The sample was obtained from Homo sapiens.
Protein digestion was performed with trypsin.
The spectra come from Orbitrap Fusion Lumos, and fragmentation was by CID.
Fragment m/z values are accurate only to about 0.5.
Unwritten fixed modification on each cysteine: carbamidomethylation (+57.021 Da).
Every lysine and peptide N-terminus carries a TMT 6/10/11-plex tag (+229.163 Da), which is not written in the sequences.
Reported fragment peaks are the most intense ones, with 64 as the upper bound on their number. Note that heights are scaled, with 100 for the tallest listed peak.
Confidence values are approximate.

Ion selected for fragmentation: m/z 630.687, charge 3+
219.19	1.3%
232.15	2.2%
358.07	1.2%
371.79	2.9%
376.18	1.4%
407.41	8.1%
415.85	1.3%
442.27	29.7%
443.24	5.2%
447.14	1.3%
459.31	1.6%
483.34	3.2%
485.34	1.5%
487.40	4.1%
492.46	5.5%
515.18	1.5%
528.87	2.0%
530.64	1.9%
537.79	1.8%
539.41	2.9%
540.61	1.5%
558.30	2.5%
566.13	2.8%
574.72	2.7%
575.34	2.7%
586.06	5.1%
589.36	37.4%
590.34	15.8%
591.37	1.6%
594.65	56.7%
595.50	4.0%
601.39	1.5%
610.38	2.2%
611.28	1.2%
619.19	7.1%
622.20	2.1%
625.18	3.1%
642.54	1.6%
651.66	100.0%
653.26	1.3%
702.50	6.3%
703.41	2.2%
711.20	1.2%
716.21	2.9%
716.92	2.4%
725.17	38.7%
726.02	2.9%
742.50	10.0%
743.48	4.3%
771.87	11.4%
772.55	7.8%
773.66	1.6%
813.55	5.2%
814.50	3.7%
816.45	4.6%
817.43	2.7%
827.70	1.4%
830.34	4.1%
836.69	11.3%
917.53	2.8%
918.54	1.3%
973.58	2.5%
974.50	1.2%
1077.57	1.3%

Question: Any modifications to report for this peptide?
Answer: No, nothing to report.

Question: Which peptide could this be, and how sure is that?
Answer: IQSAIACTNIFPLGR (prob. 99%)

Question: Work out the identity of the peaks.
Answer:
  232.15 y2
  407.41 b6++
  442.27 y4
  443.24 y4 isotope
  487.40 b7++
  528.87 b8-H2O++
  539.41 y9++
  558.30 b3
  589.36 y5
  590.34 y5 isotope
  594.65 b9++
  651.66 b10++
  702.50 y6
  703.41 y6 isotope
  725.17 b11++
  742.50 b5
  743.48 b5 isotope
  813.55 b6
  816.45 y7
  817.43 y7 isotope
  917.53 y8
  918.54 y8 isotope
  973.58 b7
  974.50 b7 isotope
  1077.57 y9

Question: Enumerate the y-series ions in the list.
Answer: y2, y4, y5, y6, y7, y8 and y9.

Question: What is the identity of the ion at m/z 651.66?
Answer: The peak at m/z 651.66 comes from b10++, that is, the first 10 residues (IQSAIACTNI), charge 2+.

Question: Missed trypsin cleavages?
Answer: Missed cleavages: none.